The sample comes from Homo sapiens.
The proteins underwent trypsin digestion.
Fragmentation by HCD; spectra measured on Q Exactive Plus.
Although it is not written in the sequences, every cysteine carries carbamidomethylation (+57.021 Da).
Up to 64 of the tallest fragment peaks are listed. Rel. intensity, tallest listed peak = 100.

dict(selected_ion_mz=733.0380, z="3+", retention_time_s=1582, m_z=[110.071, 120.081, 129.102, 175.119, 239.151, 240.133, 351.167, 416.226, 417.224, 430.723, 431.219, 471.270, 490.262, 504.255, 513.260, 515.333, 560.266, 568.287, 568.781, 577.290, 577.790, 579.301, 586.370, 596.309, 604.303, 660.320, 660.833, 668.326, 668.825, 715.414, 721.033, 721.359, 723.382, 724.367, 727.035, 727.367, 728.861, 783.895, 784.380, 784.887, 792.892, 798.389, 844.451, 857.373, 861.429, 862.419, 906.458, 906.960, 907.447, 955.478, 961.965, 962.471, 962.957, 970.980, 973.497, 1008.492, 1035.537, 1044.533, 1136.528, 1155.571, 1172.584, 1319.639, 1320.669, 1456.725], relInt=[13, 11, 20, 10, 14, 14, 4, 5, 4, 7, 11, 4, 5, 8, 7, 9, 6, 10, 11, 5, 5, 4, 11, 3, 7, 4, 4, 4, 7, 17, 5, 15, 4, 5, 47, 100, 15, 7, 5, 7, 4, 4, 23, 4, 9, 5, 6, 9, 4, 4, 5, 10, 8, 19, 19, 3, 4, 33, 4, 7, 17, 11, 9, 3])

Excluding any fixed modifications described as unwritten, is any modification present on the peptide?
None.

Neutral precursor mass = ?
Take the m/z, subtract 1.00728, multiply what remains by 3, and you get 2196.092 Da.

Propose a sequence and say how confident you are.
QKENIQHFQAEEEANLLR
How sure: 99%

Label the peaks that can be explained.
mz,ion
110.071,imm. H
120.081,b2-H2O 2+
175.119,y1
239.151,b2-H2O
240.133,b2-NH3
430.723,b7-H2O 2+
431.219,b7-NH3 2+
504.255,b8-H2O 2+
513.260,b8 2+
515.333,y4
568.287,b9-H2O 2+
568.781,b9-NH3 2+
577.290,b9 2+
577.790,y10-H2O 2+
586.370,y5
596.309,b5-NH3
604.303,b10-NH3 2+
668.326,b11-H2O 2+
668.825,b11-NH3 2+
715.414,y6
723.382,b6-H2O
724.367,b6-NH3
727.035,precursor-H2O 3+
727.367,precursor-NH3 3+
728.861,y12 2+
783.895,y13-H2O 2+
784.380,y13-NH3 2+
784.887,y13-NH3 2+ M+1
792.892,y13 2+
844.451,y7
861.429,b7-NH3
906.458,y15 2+
906.960,y15 2+ M+1
955.478,y8-H2O
961.965,y16-H2O 2+
962.471,y16-NH3 2+
970.980,y16 2+
973.497,y8
1008.492,b8-NH3
1044.533,y9
1155.571,y10-NH3
1172.584,y10
1456.725,y12

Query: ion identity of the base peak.
For m/z 727.367, the assignment is precursor-NH3 3+: the whole peptide after loss of ammonia.

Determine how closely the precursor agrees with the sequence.
Calc. m/z 733.0381, error -0.1 ppm.

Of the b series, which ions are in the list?
b8 and b9.